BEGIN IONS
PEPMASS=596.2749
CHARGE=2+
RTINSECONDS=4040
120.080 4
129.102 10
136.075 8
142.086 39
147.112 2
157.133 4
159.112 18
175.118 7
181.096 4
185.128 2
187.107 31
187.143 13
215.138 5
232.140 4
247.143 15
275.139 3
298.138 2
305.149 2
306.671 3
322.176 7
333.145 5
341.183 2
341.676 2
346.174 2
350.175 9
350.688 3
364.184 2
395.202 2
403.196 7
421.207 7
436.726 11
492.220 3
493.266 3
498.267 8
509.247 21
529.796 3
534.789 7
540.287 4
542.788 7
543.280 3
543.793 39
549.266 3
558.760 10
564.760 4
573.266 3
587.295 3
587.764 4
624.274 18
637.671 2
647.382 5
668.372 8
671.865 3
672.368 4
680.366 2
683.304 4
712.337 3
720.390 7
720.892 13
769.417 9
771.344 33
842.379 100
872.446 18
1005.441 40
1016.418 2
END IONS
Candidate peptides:
* K[+58.0055]YAFDNYGR	75%
Observed mass: 1190.535 Da
Matched peaks: y1+ = 175.118, y2+ = 232.140, y3+ = 395.202, y4+ = 509.247, y5+ = 624.274, y6+ = 771.344, y7+ = 842.379, y8+ = 1005.441, b2+ = 350.175, b3+ = 421.207, b5+ = 683.304, y4-NH3+ = 492.220, b2-NH3+ = 333.145, b3-H2O+ = 403.196, a1+ = 159.112, a2+ = 322.176, p-NH3++ = 587.764, Imm-F = 120.080, Imm-Y = 136.075

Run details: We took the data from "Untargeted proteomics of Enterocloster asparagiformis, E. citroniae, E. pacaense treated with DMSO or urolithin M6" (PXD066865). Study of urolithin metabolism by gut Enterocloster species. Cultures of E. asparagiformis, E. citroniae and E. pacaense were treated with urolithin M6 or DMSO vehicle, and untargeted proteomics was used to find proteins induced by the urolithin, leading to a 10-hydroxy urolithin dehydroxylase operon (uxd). Sample conditions: material: cell lysate; treatment: vehicle (DMSO); time: 4 h. Proteins were digested with trypsin. The experiment used Orbitrap Fusion as its mass spectrometer.